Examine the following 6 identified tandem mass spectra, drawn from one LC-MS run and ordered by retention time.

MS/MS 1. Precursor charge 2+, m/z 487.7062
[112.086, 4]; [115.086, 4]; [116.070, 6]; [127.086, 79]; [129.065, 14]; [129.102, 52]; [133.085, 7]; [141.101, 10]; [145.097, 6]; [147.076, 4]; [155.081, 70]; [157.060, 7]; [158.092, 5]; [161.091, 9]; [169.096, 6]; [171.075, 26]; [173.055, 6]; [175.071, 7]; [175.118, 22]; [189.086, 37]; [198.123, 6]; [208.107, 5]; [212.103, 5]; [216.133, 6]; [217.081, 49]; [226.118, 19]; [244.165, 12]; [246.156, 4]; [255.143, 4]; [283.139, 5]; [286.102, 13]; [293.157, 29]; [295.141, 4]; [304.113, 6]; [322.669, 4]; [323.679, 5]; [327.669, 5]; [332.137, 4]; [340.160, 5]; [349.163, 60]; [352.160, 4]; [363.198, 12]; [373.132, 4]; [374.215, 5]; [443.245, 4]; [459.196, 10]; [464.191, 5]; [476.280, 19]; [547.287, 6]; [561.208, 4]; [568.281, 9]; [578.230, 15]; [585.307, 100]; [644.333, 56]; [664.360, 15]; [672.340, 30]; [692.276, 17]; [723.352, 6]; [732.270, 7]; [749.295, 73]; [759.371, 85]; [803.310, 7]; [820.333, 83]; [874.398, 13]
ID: GPAGNNDC[+71.0371]R
Estimated confidence: probable
Measured neutral mass: 973.398 Da
Ions assigned:
[112.086, 4] "imm R-NH3"; [115.086, 4] "n/a"; [116.070, 6] "n/a"; [127.086, 79] "a2"; [129.065, 14] "AG internal"; [129.102, 52] "n/a"; [133.085, 7] "n/a"; [141.101, 10] "PA-CO internal"; [145.097, 6] "n/a"; [147.076, 4] "n/a"; [155.081, 70] "b2"; [157.060, 7] "n/a"; [158.092, 5] "y1-NH3"; [161.091, 9] "n/a"; [169.096, 6] "PA internal"; [171.075, 26] "n/a"; [173.055, 6] "n/a"; [175.071, 7] "n/a"; [175.118, 22] "y1"; [189.086, 37] "n/a"; [198.123, 6] "a3"; [208.107, 5] "b3-H2O"; [212.103, 5] "n/a"; [216.133, 6] "n/a"; [217.081, 49] "n/a"; [226.118, 19] "b3"; [244.165, 12] "n/a"; [246.156, 4] "n/a"; [255.143, 4] "a4"; [283.139, 5] "b4"; [286.102, 13] "n/a"; [293.157, 29] "n/a"; [295.141, 4] "n/a"; [304.113, 6] "n/a"; [322.669, 4] "n/a"; [323.679, 5] "n/a"; [327.669, 5] "n/a"; [332.137, 4] "y2-NH3"; [340.160, 5] "PAGN internal"; [349.163, 60] "y2"; [352.160, 4] "n/a"; [363.198, 12] "n/a"; [373.132, 4] "n/a"; [374.215, 5] "n/a"; [443.245, 4] "n/a"; [459.196, 10] "y8 2+"; [464.191, 5] "y3"; [476.280, 19] "n/a"; [547.287, 6] "n/a"; [561.208, 4] "y4-NH3"; [568.281, 9] "n/a"; [578.230, 15] "y4"; [585.307, 100] "n/a"; [644.333, 56] "n/a"; [664.360, 15] "n/a"; [672.340, 30] "n/a"; [692.276, 17] "y5"; [723.352, 6] "n/a"; [732.270, 7] "y6-NH3"; [749.295, 73] "y6"; [759.371, 85] "n/a"; [803.310, 7] "y7-NH3"; [820.333, 83] "y7"; [874.398, 13] "n/a"
Likely interfering peptide: TDSSPNQAR (2+, m/z 488.23): b2 217.08, y2 246.16, b3 304.11, y3 374.22, y5 585.31, y6 672.34, y7 759.37, y8 874.40

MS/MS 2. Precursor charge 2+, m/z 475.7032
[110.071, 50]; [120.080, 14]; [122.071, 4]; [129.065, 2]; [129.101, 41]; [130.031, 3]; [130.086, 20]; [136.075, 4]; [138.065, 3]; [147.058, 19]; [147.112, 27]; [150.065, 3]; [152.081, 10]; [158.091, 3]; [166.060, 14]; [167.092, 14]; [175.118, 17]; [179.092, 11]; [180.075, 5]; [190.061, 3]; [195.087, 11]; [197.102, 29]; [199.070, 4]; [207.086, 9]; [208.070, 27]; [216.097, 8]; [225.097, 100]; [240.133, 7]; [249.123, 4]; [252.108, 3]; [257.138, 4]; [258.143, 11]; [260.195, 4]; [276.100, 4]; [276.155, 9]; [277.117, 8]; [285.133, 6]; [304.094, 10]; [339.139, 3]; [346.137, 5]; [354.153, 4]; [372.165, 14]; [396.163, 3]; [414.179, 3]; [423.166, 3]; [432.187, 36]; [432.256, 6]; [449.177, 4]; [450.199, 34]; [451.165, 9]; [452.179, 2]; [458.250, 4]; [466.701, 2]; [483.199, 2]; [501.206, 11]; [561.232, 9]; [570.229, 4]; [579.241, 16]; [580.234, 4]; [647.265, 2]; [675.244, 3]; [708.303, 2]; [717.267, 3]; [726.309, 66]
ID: SHFEC[+71.0371]EK
Estimated confidence: probable
Measured neutral mass: 949.392 Da
Ions assigned:
[110.071, 50] "imm H"; [120.080, 14] "imm F"; [122.071, 4] "n/a"; [129.065, 2] "n/a"; [129.101, 41] "y1-H2O"; [130.031, 3] "n/a"; [130.086, 20] "y1-NH3"; [136.075, 4] "n/a"; [138.065, 3] "n/a"; [147.058, 19] "n/a"; [147.112, 27] "y1"; [150.065, 3] "n/a"; [152.081, 10] "n/a"; [158.091, 3] "n/a"; [166.060, 14] "n/a"; [167.092, 14] "n/a"; [175.118, 17] "n/a"; [179.092, 11] "n/a"; [180.075, 5] "n/a"; [190.061, 3] "n/a"; [195.087, 11] "n/a"; [197.102, 29] "a2"; [199.070, 4] "n/a"; [207.086, 9] "b2-H2O"; [208.070, 27] "n/a"; [216.097, 8] "n/a"; [225.097, 100] "b2"; [240.133, 7] "n/a"; [249.123, 4] "FE-CO internal"; [252.108, 3] "n/a"; [257.138, 4] "HF-CO internal"; [258.143, 11] "y2-H2O"; [260.195, 4] "n/a"; [276.100, 4] "EC[+71.0371]-CO internal"; [276.155, 9] "y2"; [277.117, 8] "FE internal"; [285.133, 6] "HF internal"; [304.094, 10] "EC[+71.0371] internal"; [339.139, 3] "n/a"; [346.137, 5] "n/a"; [354.153, 4] "b3-H2O"; [372.165, 14] "b3"; [396.163, 3] "n/a"; [414.179, 3] "n/a"; [423.166, 3] "n/a"; [432.187, 36] "y6 2+"; [432.256, 6] "n/a"; [449.177, 4] "n/a"; [450.199, 34] "y3"; [451.165, 9] "FEC[+71.0371] internal"; [452.179, 2] "n/a"; [458.250, 4] "n/a"; [466.701, 2] "precursor-H2O 2+"; [483.199, 2] "b4-H2O"; [501.206, 11] "b4"; [561.232, 9] "y4-H2O"; [570.229, 4] "n/a"; [579.241, 16] "y4"; [580.234, 4] "n/a"; [647.265, 2] "n/a"; [675.244, 3] "n/a"; [708.303, 2] "y5-H2O"; [717.267, 3] "n/a"; [726.309, 66] "y5"

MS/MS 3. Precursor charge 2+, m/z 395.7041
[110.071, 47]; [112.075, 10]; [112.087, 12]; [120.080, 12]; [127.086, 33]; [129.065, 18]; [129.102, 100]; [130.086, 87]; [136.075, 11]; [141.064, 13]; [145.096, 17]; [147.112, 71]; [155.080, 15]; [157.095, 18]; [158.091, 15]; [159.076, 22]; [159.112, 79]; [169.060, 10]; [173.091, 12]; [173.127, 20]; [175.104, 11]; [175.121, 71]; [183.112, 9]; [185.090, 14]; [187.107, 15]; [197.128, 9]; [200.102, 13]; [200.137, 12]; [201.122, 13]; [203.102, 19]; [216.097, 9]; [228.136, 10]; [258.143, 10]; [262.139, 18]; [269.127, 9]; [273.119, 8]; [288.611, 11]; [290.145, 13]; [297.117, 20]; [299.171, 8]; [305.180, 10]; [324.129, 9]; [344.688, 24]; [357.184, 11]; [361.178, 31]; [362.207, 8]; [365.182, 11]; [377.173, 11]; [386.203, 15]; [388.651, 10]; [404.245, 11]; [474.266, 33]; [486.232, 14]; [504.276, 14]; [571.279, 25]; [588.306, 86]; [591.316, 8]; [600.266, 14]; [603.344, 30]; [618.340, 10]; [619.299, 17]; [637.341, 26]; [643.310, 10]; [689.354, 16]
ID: TTNLADR
Estimated confidence: confident
Modifications: none | Error: -5.6 ppm | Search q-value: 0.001 | Measured neutral mass: 789.394 Da
Ions assigned:
[110.071, 47] "n/a"; [112.075, 10] "n/a"; [112.087, 12] "imm R-NH3"; [120.080, 12] "n/a"; [127.086, 33] "n/a"; [129.065, 18] "n/a"; [129.102, 100] "n/a"; [130.086, 87] "n/a"; [136.075, 11] "n/a"; [141.064, 13] "n/a"; [145.096, 17] "n/a"; [147.112, 71] "n/a"; [155.080, 15] "n/a"; [157.095, 18] "n/a"; [158.091, 15] "y1-NH3"; [159.076, 22] "n/a"; [159.112, 79] "n/a"; [169.060, 10] "n/a"; [173.091, 12] "n/a"; [173.127, 20] "n/a"; [175.104, 11] "n/a"; [175.121, 71] "y1"; [183.112, 9] "n/a"; [185.090, 14] "b2-H2O"; [187.107, 15] "n/a"; [197.128, 9] "n/a"; [200.102, 13] "n/a"; [200.137, 12] "n/a"; [201.122, 13] "n/a"; [203.102, 19] "b2"; [216.097, 9] "n/a"; [228.136, 10] "n/a"; [258.143, 10] "n/a"; [262.139, 18] "n/a"; [269.127, 9] "n/a"; [273.119, 8] "y2-NH3"; [288.611, 11] "n/a"; [290.145, 13] "y2"; [297.117, 20] "n/a"; [299.171, 8] "NLA internal"; [305.180, 10] "n/a"; [324.129, 9] "n/a"; [344.688, 24] "n/a"; [357.184, 11] "n/a"; [361.178, 31] "y3"; [362.207, 8] "n/a"; [365.182, 11] "n/a"; [377.173, 11] "n/a"; [386.203, 15] "n/a"; [388.651, 10] "n/a"; [404.245, 11] "n/a"; [474.266, 33] "y4"; [486.232, 14] "n/a"; [504.276, 14] "n/a"; [571.279, 25] "y5-NH3"; [588.306, 86] "y5"; [591.316, 8] "n/a"; [600.266, 14] "n/a"; [603.344, 30] "n/a"; [618.340, 10] "n/a"; [619.299, 17] "n/a"; [637.341, 26] "n/a"; [643.310, 10] "n/a"; [689.354, 16] "y6"

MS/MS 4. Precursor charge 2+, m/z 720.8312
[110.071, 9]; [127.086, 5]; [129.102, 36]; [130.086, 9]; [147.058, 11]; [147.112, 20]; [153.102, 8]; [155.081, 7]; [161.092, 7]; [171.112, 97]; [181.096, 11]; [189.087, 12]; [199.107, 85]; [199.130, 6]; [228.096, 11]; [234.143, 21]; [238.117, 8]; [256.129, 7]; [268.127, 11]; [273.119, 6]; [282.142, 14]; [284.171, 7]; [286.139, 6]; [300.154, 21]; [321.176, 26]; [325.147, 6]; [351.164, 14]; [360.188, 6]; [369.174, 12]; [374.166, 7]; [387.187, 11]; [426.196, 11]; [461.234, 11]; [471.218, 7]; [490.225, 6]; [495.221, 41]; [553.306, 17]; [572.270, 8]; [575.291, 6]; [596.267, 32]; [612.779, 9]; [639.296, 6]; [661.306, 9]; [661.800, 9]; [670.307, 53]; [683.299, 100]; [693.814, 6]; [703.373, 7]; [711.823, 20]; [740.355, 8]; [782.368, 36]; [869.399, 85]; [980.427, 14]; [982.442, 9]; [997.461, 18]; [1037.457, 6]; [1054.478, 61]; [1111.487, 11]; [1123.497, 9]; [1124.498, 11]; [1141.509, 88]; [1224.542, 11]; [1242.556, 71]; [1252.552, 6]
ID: TPTSGQSVSTC[+71.0371]SSK
Estimated confidence: probable
Measured neutral mass: 1439.648 Da
Ions assigned:
[110.071, 9] "n/a"; [127.086, 5] "n/a"; [129.102, 36] "y1-H2O"; [130.086, 9] "y1-NH3"; [147.058, 11] "n/a"; [147.112, 20] "y1"; [153.102, 8] "n/a"; [155.081, 7] "n/a"; [161.092, 7] "TS-CO internal"; [171.112, 97] "a2"; [181.096, 11] "b2-H2O"; [189.087, 12] "TS internal"; [199.107, 85] "b2"; [199.130, 6] "n/a"; [228.096, 11] "n/a"; [234.143, 21] "y2"; [238.117, 8] "n/a"; [256.129, 7] "n/a"; [268.127, 11] "PTS-H2O internal"; [273.119, 6] "SGQ internal"; [282.142, 14] "b3-H2O"; [284.171, 7] "n/a"; [286.139, 6] "PTS internal"; [300.154, 21] "b3"; [321.176, 26] "y3"; [325.147, 6] "n/a"; [351.164, 14] "n/a"; [360.188, 6] "n/a"; [369.174, 12] "b4-H2O"; [374.166, 7] "TSGQ internal"; [387.187, 11] "b4"; [426.196, 11] "b5-H2O"; [461.234, 11] "n/a"; [471.218, 7] "PTSGQ internal"; [490.225, 6] "y9-H2O 2+"; [495.221, 41] "y4"; [553.306, 17] "n/a"; [572.270, 8] "b6"; [575.291, 6] "n/a"; [596.267, 32] "y5"; [612.779, 9] "y12-H2O 2+"; [639.296, 6] "n/a"; [661.306, 9] "y13-H2O 2+"; [661.800, 9] "y13-NH3 2+"; [670.307, 53] "y13 2+"; [683.299, 100] "y6"; [693.814, 6] "n/a"; [703.373, 7] "n/a"; [711.823, 20] "precursor-H2O 2+"; [740.355, 8] "b8-H2O"; [782.368, 36] "y7"; [869.399, 85] "y8"; [980.427, 14] "y9-NH3"; [982.442, 9] "n/a"; [997.461, 18] "y9"; [1037.457, 6] "y10-NH3"; [1054.478, 61] "y10"; [1111.487, 11] "n/a"; [1123.497, 9] "y11-H2O"; [1124.498, 11] "y11-H2O isotope"; [1141.509, 88] "y11"; [1224.542, 11] "y12-H2O"; [1242.556, 71] "y12"; [1252.552, 6] "n/a"

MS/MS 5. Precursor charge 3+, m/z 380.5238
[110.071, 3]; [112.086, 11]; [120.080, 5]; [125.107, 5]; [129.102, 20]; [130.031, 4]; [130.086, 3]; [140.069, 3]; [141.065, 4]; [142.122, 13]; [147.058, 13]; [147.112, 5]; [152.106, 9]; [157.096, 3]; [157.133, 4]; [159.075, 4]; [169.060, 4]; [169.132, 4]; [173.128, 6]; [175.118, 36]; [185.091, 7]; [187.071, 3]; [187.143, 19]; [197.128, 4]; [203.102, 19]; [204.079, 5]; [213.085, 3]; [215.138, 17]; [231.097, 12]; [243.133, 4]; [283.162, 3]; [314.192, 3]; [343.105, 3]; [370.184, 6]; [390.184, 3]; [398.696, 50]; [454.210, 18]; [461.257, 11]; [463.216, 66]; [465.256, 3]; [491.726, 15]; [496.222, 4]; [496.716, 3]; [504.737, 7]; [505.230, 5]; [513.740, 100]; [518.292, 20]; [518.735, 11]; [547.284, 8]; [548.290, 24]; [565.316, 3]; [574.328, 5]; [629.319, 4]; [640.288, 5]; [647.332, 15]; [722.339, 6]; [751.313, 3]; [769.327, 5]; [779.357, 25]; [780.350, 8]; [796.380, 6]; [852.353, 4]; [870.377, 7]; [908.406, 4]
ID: LTEGC[+71.0371]SFRR
Estimated confidence: probable
Measured neutral mass: 1138.550 Da
Ions assigned:
[110.071, 3] "n/a"; [112.086, 11] "imm R-NH3"; [120.080, 5] "imm F"; [125.107, 5] "n/a"; [129.102, 20] "n/a"; [130.031, 4] "n/a"; [130.086, 3] "n/a"; [140.069, 3] "n/a"; [141.065, 4] "n/a"; [142.122, 13] "n/a"; [147.058, 13] "n/a"; [147.112, 5] "n/a"; [152.106, 9] "n/a"; [157.096, 3] "n/a"; [157.133, 4] "n/a"; [159.075, 4] "EG-CO internal"; [169.060, 4] "EG-H2O internal"; [169.132, 4] "n/a"; [173.128, 6] "n/a"; [175.118, 36] "y1"; [185.091, 7] "n/a"; [187.071, 3] "EG internal"; [187.143, 19] "a2"; [197.128, 4] "b2-H2O"; [203.102, 19] "TE-CO internal"; [204.079, 5] "n/a"; [213.085, 3] "TE-H2O internal"; [215.138, 17] "b2"; [231.097, 12] "TE internal"; [243.133, 4] "n/a"; [283.162, 3] "y4 2+"; [314.192, 3] "y2-NH3"; [343.105, 3] "n/a"; [370.184, 6] "y5 2+"; [390.184, 3] "y6-NH3 2+"; [398.696, 50] "y6 2+"; [454.210, 18] "y7-H2O 2+"; [461.257, 11] "y3-NH3"; [463.216, 66] "y7 2+"; [465.256, 3] "n/a"; [491.726, 15] "n/a"; [496.222, 4] "n/a"; [496.716, 3] "n/a"; [504.737, 7] "y8-H2O 2+"; [505.230, 5] "y8-NH3 2+"; [513.740, 100] "y8 2+"; [518.292, 20] "n/a"; [518.735, 11] "n/a"; [547.284, 8] "n/a"; [548.290, 24] "y4-NH3"; [565.316, 3] "y4"; [574.328, 5] "n/a"; [629.319, 4] "n/a"; [640.288, 5] "n/a"; [647.332, 15] "n/a"; [722.339, 6] "y5-NH3"; [751.313, 3] "n/a"; [769.327, 5] "n/a"; [779.357, 25] "y6-NH3"; [780.350, 8] "n/a"; [796.380, 6] "y6"; [852.353, 4] "n/a"; [870.377, 7] "n/a"; [908.406, 4] "y7-NH3"

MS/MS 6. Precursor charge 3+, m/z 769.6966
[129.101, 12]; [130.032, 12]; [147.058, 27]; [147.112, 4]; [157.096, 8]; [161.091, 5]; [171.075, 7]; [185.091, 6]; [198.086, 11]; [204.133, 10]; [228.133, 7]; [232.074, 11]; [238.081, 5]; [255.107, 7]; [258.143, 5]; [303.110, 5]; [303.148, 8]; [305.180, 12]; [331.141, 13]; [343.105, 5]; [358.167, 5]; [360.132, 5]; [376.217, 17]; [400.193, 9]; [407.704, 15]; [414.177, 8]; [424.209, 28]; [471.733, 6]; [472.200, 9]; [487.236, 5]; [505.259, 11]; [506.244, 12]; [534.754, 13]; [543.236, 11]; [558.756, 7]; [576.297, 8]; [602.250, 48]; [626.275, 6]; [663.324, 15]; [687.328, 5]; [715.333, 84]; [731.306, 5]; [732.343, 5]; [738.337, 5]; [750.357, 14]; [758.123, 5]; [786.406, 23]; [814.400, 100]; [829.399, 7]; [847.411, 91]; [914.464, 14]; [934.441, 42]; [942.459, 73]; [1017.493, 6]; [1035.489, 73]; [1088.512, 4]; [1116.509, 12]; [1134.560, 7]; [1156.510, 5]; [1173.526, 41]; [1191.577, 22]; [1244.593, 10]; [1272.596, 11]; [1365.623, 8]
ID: RQDSDLVQC[+71.0371]GVTSPSSAEATGK
Estimated confidence: probable
Measured neutral mass: 2306.068 Da
Ions assigned:
[129.101, 12] "y1-H2O"; [130.032, 12] "n/a"; [147.058, 27] "n/a"; [147.112, 4] "y1"; [157.096, 8] "GV internal"; [161.091, 5] "n/a"; [171.075, 7] "n/a"; [185.091, 6] "SP internal"; [198.086, 11] "n/a"; [204.133, 10] "y2"; [228.133, 7] "VQ internal"; [232.074, 11] "C[+71.0371]G internal"; [238.081, 5] "n/a"; [255.107, 7] "n/a"; [258.143, 5] "GVT internal"; [303.110, 5] "QC[+71.0371] internal"; [303.148, 8] "n/a"; [305.180, 12] "y3"; [331.141, 13] "C[+71.0371]GV internal"; [343.105, 5] "n/a"; [358.167, 5] "b6 2+"; [360.132, 5] "QC[+71.0371]G internal"; [376.217, 17] "y4"; [400.193, 9] "b3"; [407.704, 15] "b7 2+"; [414.177, 8] "n/a"; [424.209, 28] "y9 2+"; [471.733, 6] "b8 2+"; [472.200, 9] "PSSAE internal"; [487.236, 5] "n/a"; [505.259, 11] "y5"; [506.244, 12] "n/a"; [534.754, 13] "n/a"; [543.236, 11] "PSSAEA internal"; [558.756, 7] "b9 2+"; [576.297, 8] "y6"; [602.250, 48] "b5"; [626.275, 6] "n/a"; [663.324, 15] "y7"; [687.328, 5] "b12 2+"; [715.333, 84] "b6"; [731.306, 5] "n/a"; [732.343, 5] "y8-H2O"; [738.337, 5] "y15-H2O 2+"; [750.357, 14] "y8"; [758.123, 5] "n/a"; [786.406, 23] "a7"; [814.400, 100] "b7"; [829.399, 7] "y9-H2O"; [847.411, 91] "y9"; [914.464, 14] "a8"; [934.441, 42] "y10"; [942.459, 73] "b8"; [1017.493, 6] "n/a"; [1035.489, 73] "y11"; [1088.512, 4] "a9"; [1116.509, 12] "b9"; [1134.560, 7] "y12"; [1156.510, 5] "n/a"; [1173.526, 41] "b10"; [1191.577, 22] "y13"; [1244.593, 10] "a11"; [1272.596, 11] "b11"; [1365.623, 8] "y14"

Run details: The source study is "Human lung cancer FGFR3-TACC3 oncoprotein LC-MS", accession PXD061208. The sample comes from Homo sapiens. Recorded for this sample: strain: A549; material: cell lysate immunoprecipitate; extract: anti-FLAG immunoprecipitation. Proteins were cut into peptides with trypsin. Measured on Orbitrap Exploris 480 (HCD).